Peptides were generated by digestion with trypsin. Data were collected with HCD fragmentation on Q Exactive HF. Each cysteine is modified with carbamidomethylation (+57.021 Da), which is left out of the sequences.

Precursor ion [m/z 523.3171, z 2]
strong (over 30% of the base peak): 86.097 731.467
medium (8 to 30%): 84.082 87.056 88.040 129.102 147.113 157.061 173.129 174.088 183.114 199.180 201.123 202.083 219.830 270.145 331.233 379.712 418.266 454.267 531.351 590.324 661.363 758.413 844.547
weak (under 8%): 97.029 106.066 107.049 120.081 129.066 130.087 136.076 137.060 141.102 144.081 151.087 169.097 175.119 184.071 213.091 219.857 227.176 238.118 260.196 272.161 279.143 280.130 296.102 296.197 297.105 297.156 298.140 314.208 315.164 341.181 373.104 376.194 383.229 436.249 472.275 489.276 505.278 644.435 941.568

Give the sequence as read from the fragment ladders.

The uncharged mass of the precursor at m/z 523.3171 (2+) is 1044.620 Da.

y-ion series, C-terminus onward, starting at 19.018 (water plus a proton):
y1 147.113: +128.095 = K
y2 260.196: +113.083 = L/I
y3 331.233: +71.037 = A
y4 418.266: +87.033 = S
y5 531.351: +113.085 = L/I
y6 644.435: +113.084 = L/I
y7 731.467: +87.032 = S
y8 844.547: +113.080 = L/I
MH+ exceeds the last y ion by 201.08, corresponding to maybe N + S; order not shown

b series, N-terminal end first, starting from the mass of a proton (1.007):
b2 202.083: +201.076 = maybe N + S; order not shown
b3 315.164: +113.081 = L/I

Partial sequence: <201.076>LSLLSALK. Any L could be I.

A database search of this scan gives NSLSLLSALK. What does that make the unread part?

201.076 = NS (calculated 201.075)
Calculated mass 1044.618 Da; observed 1044.620 Da.

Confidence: 99%
Fragment ions:
  84.082 immonium K-17
  86.097 immonium L/I
  87.056 a1
  129.102 y1-18
  130.087 y1-17
  147.113 y1
  173.129 int SL-28
  174.088 a2
  183.114 int SL-18
  184.071 b2-18
  199.180 int LL-28
  201.123 int SL
  202.083 b2
  227.176 int LL
  260.196 y2
  272.161 int LSA
  297.156 b3-18
  298.140 b3-17
  314.208 y3-17
  315.164 b3
  331.233 y3
  418.266 y4
  531.351 y5
  644.435 y6
  731.467 y7
  844.547 y8